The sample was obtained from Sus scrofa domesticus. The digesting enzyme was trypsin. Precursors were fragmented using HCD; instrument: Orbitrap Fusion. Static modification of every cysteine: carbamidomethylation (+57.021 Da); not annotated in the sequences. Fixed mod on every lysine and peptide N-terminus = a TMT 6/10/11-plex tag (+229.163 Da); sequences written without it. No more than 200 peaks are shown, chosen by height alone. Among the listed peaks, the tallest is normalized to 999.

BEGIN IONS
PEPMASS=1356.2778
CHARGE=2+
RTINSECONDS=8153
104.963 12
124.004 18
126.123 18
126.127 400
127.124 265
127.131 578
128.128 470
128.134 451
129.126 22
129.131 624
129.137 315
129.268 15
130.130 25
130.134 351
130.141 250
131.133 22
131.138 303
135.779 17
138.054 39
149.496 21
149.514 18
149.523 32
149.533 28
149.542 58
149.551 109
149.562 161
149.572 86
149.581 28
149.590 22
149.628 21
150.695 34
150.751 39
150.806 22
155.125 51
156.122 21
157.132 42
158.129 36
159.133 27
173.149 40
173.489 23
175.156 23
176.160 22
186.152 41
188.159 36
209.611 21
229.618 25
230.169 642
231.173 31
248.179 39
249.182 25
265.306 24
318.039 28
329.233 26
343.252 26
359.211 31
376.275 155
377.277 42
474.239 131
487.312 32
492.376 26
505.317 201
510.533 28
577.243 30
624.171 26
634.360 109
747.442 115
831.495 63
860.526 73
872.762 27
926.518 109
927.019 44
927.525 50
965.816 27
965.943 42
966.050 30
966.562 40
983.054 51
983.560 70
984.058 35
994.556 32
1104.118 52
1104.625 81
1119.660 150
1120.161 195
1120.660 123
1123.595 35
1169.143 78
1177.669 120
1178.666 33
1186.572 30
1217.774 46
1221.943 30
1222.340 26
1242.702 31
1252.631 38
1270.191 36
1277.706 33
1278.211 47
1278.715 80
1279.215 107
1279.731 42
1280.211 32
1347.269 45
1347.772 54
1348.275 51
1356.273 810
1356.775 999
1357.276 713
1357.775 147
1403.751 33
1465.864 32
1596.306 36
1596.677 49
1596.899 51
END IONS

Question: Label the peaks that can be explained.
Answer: 376.275: y1+ +K | 505.317: y2+ +E | 634.360: y3+ +E | 747.442: y4+ +L | 860.526: y5+ +L | 1217.774: y6+ +K | 1119.660: y12++ | 359.211: b1+ +E | 474.239: b2+ +D | 831.495: b3+ +K | 994.556: b4+ +Y | 1123.595: b5+ +E | 1252.631: b6+ +E | 926.518: b9++ +EIK | 983.054: b10++ +L | 1104.118: b12++ +LE | 966.562: a4+ | 1347.269: p-H2O++ | 1356.273: p++ | 230.169: tag ion | 126.123: reporter | 126.127: reporter | 127.124: reporter | 127.131: reporter | 128.128: reporter | 128.134: reporter | 129.126: reporter | 129.131: reporter | 129.137: reporter | 130.130: reporter | 130.134: reporter | 130.141: reporter | 131.133: reporter | 131.138: reporter | 231.173: tag ion isotope | 377.277: y1+ isotope | 927.019: b9++ isotope | 927.525: b9++ 2nd isotope | 983.560: b10++ isotope | 984.058: b10++ 2nd isotope | 1104.625: b12++ isotope | 1120.161: y12++ isotope | 1120.660: y12++ 2nd isotope | 1347.772: p-H2O++ isotope | 1348.275: p-H2O++ 2nd isotope | 1356.775: p++ isotope | 1357.276: p++ 2nd isotope | 1357.775: p++ 3rd isotope

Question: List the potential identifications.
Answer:
- EDKYEEEIKLLEEK (confidence 99%)

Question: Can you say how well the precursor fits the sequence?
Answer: Against the calculated m/z of 1356.2799, the error is -1.5 ppm.

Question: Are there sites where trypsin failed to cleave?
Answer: Missed cleavage count: 2; located after K3 and K9.